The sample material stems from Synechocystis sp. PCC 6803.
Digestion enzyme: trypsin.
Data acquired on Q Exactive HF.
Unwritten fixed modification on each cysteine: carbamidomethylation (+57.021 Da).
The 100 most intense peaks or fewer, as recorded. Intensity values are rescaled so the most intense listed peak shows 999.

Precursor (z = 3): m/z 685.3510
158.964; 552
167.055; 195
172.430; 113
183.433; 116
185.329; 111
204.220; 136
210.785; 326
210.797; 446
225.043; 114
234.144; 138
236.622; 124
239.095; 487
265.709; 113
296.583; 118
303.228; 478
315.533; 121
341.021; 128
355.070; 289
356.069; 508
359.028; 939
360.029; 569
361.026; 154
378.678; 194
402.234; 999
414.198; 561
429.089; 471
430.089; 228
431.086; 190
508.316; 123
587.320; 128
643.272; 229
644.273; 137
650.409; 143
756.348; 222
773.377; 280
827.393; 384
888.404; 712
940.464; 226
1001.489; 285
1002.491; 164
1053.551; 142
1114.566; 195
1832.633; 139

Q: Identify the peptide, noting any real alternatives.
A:
#1 PQSESNIALLIDADNAPASK - 0.99

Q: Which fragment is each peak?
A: 234.144 -> y2; 378.678 -> y8-NH3^2+; 402.234 -> y4; 587.320 -> y6; 643.272 -> b6; 644.273 -> b6 M+1; 756.348 -> b7; 773.377 -> y8; 827.393 -> b8; 888.404 -> y9; 940.464 -> b9; 1001.489 -> y10; 1002.491 -> y10 M+1; 1053.551 -> b10; 1114.566 -> y11

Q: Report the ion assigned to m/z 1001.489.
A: The ion at m/z 1001.489 is y10, corresponding to the last 10 residues (IDADNAPASK), charge 1+.

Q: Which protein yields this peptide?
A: Slr1870 protein (slr1870, P73622), residues 2 to 21.